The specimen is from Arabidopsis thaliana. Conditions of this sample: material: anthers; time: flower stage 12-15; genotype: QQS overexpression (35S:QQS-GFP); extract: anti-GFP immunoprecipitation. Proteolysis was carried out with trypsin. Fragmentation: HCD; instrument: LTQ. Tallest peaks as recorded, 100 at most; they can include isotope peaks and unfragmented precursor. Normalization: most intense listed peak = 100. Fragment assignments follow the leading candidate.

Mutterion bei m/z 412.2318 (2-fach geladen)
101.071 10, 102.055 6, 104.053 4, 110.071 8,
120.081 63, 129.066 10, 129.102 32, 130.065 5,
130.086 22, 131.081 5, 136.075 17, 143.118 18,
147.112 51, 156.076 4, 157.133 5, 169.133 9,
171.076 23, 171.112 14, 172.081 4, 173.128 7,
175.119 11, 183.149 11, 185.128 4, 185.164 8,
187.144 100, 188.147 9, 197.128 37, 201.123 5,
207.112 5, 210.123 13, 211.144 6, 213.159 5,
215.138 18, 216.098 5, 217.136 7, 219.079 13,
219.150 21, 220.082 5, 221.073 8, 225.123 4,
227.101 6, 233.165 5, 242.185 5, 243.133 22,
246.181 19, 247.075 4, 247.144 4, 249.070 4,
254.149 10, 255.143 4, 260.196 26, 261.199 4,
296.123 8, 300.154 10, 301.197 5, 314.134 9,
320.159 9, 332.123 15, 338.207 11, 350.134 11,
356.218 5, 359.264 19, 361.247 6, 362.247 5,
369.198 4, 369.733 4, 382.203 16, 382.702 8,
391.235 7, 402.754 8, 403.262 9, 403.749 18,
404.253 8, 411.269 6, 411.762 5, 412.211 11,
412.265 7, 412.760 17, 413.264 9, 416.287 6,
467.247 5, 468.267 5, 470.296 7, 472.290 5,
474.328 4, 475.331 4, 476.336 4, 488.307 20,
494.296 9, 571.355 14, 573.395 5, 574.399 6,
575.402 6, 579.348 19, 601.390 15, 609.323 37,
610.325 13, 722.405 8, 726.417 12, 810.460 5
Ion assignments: 147.112 y1 +K | 260.196 y2 +L | 494.296 y4 +SF | 609.323 y5 +D | 722.405 y6 +L | 215.138 b2 +TL | 129.102 y1-H2O | 130.086 y1-NH3 | 242.185 y2-H2O | 197.128 b2-H2O | 187.144 a2 | 332.123 int(DSF-H2O) | 350.134 int(DSF) | 120.081 imm. F | 188.147 a2 13C | 261.199 y2 13C | 610.325 y5 13C
What it could be: {"TLDSFLK": "very high, 99%"}
PTMs: none | Error: +0.4 ppm | Observed mass: 822.449 Da | Order not fixed by the main ion series: S4-F5